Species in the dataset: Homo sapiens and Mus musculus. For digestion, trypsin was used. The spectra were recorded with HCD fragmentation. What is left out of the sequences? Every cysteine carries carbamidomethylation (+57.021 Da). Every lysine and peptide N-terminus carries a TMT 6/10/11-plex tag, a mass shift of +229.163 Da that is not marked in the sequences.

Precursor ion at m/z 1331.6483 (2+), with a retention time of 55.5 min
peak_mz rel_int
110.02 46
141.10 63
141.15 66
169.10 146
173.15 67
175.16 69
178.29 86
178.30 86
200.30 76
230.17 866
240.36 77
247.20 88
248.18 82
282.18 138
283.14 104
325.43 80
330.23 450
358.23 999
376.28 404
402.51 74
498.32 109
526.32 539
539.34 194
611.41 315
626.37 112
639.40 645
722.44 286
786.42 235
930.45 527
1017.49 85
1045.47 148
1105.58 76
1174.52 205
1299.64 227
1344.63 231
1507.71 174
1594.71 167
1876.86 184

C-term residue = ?
That is lysine (K).

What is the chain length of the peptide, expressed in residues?
Residue count: 20.

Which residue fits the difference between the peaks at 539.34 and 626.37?
A residue mass of 87.03, that of serine (S), matches the observed gap of 87.03.

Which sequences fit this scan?
#1 QPAIM[Oxidation]PGQSYGLEDGSCSYK [secure]

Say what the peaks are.
y1 376.28, y2 539.34, y3 626.37, y6 930.45, y7 1045.47, y8 1174.52, y10 1344.63, y11 1507.71, y12 1594.71, y15 1876.86, b1 358.23, b3 526.32, b4 639.40, b5-CH4SO 722.44, a1 330.23, a3 498.32, a4 611.41, parent-CH4SO++ 1299.64, PA-CO internal 141.10, PA internal 169.10, PAI internal 282.18, PGQ internal 283.14, whole tag 230.17

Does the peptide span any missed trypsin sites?
Zero.